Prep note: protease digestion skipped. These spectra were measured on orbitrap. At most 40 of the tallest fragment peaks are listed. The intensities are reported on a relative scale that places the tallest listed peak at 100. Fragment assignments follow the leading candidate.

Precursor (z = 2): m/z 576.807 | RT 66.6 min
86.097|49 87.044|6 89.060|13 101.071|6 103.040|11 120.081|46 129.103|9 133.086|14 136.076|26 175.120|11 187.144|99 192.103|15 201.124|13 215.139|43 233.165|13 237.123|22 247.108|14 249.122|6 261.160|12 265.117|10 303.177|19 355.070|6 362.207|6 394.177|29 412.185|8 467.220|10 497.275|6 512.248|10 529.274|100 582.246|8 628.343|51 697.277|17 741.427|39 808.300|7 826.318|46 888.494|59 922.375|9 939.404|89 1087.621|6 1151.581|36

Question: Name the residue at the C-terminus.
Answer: Residue: arginine (R).

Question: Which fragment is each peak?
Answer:
y1 +R 175.120
y2 +Q 303.177
y4 +PE 529.274
y5 +V 628.343
y6 +L 741.427
y7 +F 888.494
b2 +YT 265.117
b3 +F 412.185
y4-NH3 512.248
y6-H2O++ 362.207
b2-H2O 247.108
b3-H2O 394.177
a2 237.123
internal FL-CO 233.165
internal TF 249.122
internal FL 261.160
immonium L/I 86.097
immonium Q 101.071
immonium F 120.081
immonium Y 136.076

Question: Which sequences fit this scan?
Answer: YTFLVPEQR, very strong, 99%

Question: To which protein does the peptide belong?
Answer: Angiopoietin-related protein 1 (ANGPTL1, O95841), residues 51 to 59.

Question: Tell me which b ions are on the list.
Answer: b2 and b3.

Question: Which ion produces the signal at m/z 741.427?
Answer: The peak at m/z 741.427 comes from y6, that is, the last 6 residues (LVPEQR), charge 1+.